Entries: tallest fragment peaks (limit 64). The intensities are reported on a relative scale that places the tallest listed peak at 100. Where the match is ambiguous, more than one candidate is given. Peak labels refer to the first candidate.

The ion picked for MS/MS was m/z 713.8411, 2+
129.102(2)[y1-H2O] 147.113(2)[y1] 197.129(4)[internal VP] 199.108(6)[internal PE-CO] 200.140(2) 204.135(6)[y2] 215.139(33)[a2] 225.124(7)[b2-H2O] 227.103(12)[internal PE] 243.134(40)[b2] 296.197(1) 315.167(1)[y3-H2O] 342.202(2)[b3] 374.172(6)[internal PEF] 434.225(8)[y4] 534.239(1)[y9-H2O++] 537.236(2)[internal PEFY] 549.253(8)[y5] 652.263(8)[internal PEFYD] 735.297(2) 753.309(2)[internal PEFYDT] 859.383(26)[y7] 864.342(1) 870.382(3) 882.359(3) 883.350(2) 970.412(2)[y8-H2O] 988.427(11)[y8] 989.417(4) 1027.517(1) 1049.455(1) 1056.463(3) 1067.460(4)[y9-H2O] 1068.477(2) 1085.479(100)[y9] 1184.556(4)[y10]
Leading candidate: ELVPEFYDTEGK
Confidence: high
Also possible: none in contention
Modifications: none | Explained intensity: 92% | Measured neutral mass: 1425.668 Da

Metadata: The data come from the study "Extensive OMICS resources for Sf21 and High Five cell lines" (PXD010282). Species in the dataset: Spodoptera frugiperda and Trichoplusia ni. The proteins were cleaved with trypsin. Charge deconvolution was applied to those fragments whose charge was readable.